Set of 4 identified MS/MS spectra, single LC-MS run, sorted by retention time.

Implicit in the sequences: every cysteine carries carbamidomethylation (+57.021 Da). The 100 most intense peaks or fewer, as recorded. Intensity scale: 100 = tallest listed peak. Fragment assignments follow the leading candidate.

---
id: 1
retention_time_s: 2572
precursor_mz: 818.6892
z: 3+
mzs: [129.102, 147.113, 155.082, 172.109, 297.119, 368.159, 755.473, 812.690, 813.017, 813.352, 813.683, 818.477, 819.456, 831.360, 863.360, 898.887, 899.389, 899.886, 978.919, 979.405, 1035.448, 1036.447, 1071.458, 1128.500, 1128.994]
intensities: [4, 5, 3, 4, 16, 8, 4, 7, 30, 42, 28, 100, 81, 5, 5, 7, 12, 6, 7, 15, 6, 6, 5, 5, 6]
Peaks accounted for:
- y1, 147.113
- y7, 863.360
- y14++, 898.887
- y15++, 978.919
- y16++, 1035.448
- y1-H2O, 129.102
- b3-NH3, 297.119
- b4-NH3, 368.159
- a2, 172.109
- p-H2O+++, 812.690
- p-NH3+++, 813.017
- p-NH3+++ 13C, 813.352
- p-NH3+++ 13C2, 813.683
- y14++ 13C, 899.389
- y14++ 13C2, 899.886
Top hit: QANALCHDQSYFRPSEQCDK, good
Bonds covered: 5 of 19

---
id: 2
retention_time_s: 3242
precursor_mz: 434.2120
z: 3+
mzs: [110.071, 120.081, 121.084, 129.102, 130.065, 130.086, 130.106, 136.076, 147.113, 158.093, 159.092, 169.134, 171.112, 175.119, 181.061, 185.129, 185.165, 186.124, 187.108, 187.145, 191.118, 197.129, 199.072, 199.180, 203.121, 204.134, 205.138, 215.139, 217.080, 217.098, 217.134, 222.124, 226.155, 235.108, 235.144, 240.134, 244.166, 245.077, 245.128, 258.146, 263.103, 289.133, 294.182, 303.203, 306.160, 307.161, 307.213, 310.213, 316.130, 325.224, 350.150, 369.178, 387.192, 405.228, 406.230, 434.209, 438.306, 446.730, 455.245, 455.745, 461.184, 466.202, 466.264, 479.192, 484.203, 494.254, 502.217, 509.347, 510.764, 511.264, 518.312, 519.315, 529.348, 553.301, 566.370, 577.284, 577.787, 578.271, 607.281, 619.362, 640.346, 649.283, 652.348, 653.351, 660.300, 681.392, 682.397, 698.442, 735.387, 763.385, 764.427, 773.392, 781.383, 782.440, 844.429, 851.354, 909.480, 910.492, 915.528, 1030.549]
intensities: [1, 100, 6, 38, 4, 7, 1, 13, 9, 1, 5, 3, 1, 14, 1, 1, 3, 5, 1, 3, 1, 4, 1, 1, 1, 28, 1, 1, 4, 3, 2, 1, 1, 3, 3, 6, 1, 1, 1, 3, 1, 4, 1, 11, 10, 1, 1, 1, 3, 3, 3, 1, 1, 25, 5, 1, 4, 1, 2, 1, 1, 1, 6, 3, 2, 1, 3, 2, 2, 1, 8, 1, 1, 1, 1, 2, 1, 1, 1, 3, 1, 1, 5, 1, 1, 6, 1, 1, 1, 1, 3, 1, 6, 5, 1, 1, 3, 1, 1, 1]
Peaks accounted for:
- y1, 147.113
- y2, 204.134
- y3, 303.203
- y4, 466.264
- y5, 652.348
- y6, 781.383
- y7, 909.480
- y7++, 455.245
- y9++, 577.284
- b2, 263.103
- b5, 649.283
- y1-H2O, 129.102
- y1-NH3, 130.086
- y2-H2O, 186.124
- y2-NH3, 187.108
- y7-NH3++, 446.730
- y8-H2O++, 510.764
- a2, 235.108
- p+++, 434.209
- DE-CO internal, 217.080
- EK-H2O internal, 240.134
- DE internal, 245.077
- EK internal, 258.146
- EW internal, 316.130
- WY internal, 350.150
- EWY-H2O internal, 461.184
- EWY internal, 479.192
- DEKE internal, 502.217
- immonium F, 120.081
- immonium Y, 136.076
- immonium W, 159.092
- immonium F 13C, 121.084
- y1-H2O 13C, 130.106
- y2 13C, 205.138
- y7++ 13C, 455.745
- y8-H2O++ 13C, 511.264
- y9++ 13C, 577.787
- y5 13C, 653.351
Top hit: FDEKEWYVGK, firm
Bonds covered: 9 of 9
Apparently also in the isolation window: KPVIAGDTLVMR [z=3] - y1 175.119, b2 226.155, y2 306.160, b3 325.224, y3 405.228, b4 438.306, b5 509.347, y4 518.312, b6 566.370, y5 619.362, b7 681.392, b8 782.440

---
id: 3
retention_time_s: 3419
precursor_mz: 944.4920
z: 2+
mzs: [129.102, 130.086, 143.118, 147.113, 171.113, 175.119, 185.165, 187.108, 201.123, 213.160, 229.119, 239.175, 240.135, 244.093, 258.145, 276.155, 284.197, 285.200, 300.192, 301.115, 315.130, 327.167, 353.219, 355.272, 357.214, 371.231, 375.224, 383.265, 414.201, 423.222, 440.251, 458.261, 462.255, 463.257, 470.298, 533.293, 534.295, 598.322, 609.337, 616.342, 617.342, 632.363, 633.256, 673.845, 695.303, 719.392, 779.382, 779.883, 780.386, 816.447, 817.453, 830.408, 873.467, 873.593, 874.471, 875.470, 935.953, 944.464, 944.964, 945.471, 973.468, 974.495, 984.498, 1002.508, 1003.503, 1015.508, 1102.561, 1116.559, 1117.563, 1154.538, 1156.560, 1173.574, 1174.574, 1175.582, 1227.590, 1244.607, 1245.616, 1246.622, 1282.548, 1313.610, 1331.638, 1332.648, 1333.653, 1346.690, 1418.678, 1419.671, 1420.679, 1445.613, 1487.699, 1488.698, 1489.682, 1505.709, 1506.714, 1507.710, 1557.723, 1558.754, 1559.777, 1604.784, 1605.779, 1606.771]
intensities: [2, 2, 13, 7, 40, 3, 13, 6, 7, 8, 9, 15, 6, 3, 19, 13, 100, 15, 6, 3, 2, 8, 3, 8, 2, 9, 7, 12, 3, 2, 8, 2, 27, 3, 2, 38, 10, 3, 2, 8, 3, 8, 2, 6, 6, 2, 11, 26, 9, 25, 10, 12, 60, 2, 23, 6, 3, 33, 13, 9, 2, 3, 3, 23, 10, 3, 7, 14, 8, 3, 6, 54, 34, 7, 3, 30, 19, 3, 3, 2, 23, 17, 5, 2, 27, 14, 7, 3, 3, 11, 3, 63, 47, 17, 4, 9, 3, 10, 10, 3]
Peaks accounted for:
- y1, 147.113
- y2, 276.155
- y3, 375.224
- y4, 462.255
- y5, 533.293
- y6, 632.363
- y7, 719.392
- y8, 816.447
- y9, 873.467
- y10, 1002.508
- y11, 1116.559
- y12, 1173.574
- y13, 1244.607
- y14, 1331.638
- y15, 1418.678
- y16, 1505.709
- y17, 1604.784
- b2, 171.113
- b3, 284.197
- b4, 383.265
- b5, 470.298
- b11, 1015.508
- y1-H2O, 129.102
- y1-NH3, 130.086
- y2-H2O, 258.145
- y3-H2O, 357.214
- y10-H2O, 984.498
- y12-NH3, 1156.560
- y13-NH3, 1227.590
- y16-H2O, 1487.699
- a2, 143.118
- a4, 355.272
- LV-CO internal, 185.165
- VS internal, 187.108
- VE-CO internal, 201.123
- LV internal, 213.160
- VE internal, 229.119
- NE internal, 244.093
- LVS internal, 300.192
- GNE internal, 301.115
- b3 13C, 285.200
- y4 13C, 463.257
- y5 13C, 534.295
- y8 13C, 817.453
- y9 13C, 874.471
- y9 13C2, 875.470
- y10 13C, 1003.503
- y11 13C, 1117.563
- y12 13C, 1174.574
- y12 13C2, 1175.582
- y13 13C, 1245.616
- y13 13C2, 1246.622
- y14 13C, 1332.648
- y14 13C2, 1333.653
- y15 13C, 1419.671
- y15 13C2, 1420.679
- y16 13C, 1506.714
- y16 13C2, 1507.710
- y17 13C, 1605.779
- y17 13C2, 1606.771
Top hit: GILVSSSAGNEGPSVASVEK, good
Bonds covered: 18 of 19

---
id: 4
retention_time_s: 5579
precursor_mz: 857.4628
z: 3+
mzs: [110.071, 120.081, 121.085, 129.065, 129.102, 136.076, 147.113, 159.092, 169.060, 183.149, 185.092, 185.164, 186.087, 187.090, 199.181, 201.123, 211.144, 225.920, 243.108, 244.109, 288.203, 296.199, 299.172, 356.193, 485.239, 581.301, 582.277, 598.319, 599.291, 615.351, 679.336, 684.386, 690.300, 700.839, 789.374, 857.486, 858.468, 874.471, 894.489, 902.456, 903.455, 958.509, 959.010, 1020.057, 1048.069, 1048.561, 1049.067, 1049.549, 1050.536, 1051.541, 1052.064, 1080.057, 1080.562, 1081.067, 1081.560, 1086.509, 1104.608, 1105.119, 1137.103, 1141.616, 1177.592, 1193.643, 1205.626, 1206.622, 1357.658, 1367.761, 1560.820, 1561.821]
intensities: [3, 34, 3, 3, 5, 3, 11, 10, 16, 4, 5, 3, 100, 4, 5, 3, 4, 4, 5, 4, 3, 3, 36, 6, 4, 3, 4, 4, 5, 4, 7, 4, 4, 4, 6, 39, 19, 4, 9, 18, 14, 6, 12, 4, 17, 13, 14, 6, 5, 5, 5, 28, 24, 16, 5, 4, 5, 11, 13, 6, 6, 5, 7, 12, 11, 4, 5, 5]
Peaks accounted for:
- y1, 147.113
- y10, 1205.626
- y13, 1560.820
- y15++, 894.489
- y16++, 958.509
- y17++, 1051.541
- y18++, 1080.057
- b2, 186.087
- b3, 299.172
- y1-H2O, 129.102
- y10-CH4SO, 1141.616
- y18-CH4SO++, 1048.069
- b2-NH3, 169.060
- b16-NH3++, 902.456
- b17-NH3++, 959.010
- PL-CO internal, 183.149
- IS internal, 201.123
- PL internal, 211.144
- QN internal, 243.108
- GW internal, 244.109
- QNI internal, 356.193
- immonium W, 159.092
- b2 13C, 187.090
- y18-CH4SO++ 13C, 1048.561
- y18-CH4SO++ 13C2, 1049.067
- y18++ 13C, 1080.562
- y18++ 13C2, 1081.067
- y18++ 13C3, 1081.560
- y13 13C, 1561.821
Top hit: GQIIGWQNIELISDRPLETM[+15.9949]LK, good
Bonds covered: 9 of 21

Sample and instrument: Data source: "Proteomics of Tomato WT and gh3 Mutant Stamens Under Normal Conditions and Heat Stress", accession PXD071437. The analysed material came from Solanum lycopersicum. The sample: strain: Micro-Tom; material: stamens from 10 mm floral buds. Protein cleavage by trypsin. Instrument used: Q Exactive.